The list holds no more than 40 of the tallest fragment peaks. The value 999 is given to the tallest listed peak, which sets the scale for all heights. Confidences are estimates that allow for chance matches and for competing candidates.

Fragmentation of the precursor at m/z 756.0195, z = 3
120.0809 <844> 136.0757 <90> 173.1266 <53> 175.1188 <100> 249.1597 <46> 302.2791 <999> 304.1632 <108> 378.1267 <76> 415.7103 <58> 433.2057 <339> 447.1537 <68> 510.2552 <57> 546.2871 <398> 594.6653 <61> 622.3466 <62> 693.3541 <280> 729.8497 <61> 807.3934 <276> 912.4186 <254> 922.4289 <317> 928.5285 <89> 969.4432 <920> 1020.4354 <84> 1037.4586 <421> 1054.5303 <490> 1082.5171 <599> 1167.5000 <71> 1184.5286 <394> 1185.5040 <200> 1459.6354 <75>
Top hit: (pyro)-QLPFRGDDGIFDDNFIEER
Confidence: near certain, 99%
PTMs: cyclisation to pyroglutamate on the N-terminus
Calculated monoisotopic mass: 2265.0338 Da
Mass error: +1.3 ppm
Intensity explained: 77%
Cleavages seen: 11 of 18
Taxon: Homo sapiens
Stretches of unproven order: Q1-D8
Annotated peaks: F immonium at 120.0809, y1 at 175.1188, y2 at 304.1632, int. FDD at 378.1267, y3 at 433.2057, y4 at 546.2871, y5 at 693.3541, y6 at 807.3934, b8 at 912.4186, y7 at 922.4289, b9 at 969.4432, y8-NH3 at 1020.4354, y8 at 1037.4586, a10 at 1054.5303, b10 at 1082.5171, y9-NH3 at 1167.5000, y9 at 1184.5286, b13 at 1459.6354

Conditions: The sample under study is from Homo sapiens. Conditions of this sample: material: sural nerve. The proteins had been digested by trypsin. Acquisition: HCD on Q Exactive HF.